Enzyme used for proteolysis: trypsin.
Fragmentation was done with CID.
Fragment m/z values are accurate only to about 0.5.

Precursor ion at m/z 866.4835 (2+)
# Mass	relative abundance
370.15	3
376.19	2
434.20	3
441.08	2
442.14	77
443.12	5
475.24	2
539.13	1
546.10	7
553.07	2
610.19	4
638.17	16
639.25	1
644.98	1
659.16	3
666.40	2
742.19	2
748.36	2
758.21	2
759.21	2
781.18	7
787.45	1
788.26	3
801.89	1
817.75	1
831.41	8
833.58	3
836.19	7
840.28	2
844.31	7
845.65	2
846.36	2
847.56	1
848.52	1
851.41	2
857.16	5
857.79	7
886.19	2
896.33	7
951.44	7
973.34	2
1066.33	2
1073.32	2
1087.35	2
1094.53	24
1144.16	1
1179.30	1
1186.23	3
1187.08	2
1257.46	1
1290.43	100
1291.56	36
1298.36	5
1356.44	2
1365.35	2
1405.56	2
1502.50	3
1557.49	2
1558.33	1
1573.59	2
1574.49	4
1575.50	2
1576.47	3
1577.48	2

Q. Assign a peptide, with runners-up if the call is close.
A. [TMT6plex]-PDPVPTPGPASAQLR
Confidence in the match: 0.85

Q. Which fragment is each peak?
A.
* 742.19 = y(7)
* 896.33 = y(9) +PG
* 1094.53 = y(11) +PT
* 1290.43 = y(13) +PV
* 442.14 = b(2) +[TMT6plex]-PD
* 638.17 = b(4) +PV
* 836.19 = b(6) +PT
* 1557.49 = b(14)
* 781.18 = y(8)-H2O
* 610.19 = a(4)
* 443.12 = b(2) iso1
* 639.25 = b(4) iso1
* 1291.56 = y(13) iso1
* 1558.33 = b(14) iso1

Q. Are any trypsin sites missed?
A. None.

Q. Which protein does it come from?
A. Acyl-CoA (8-3)-desaturase (Fads1, Q920L1), residues 3 to 17.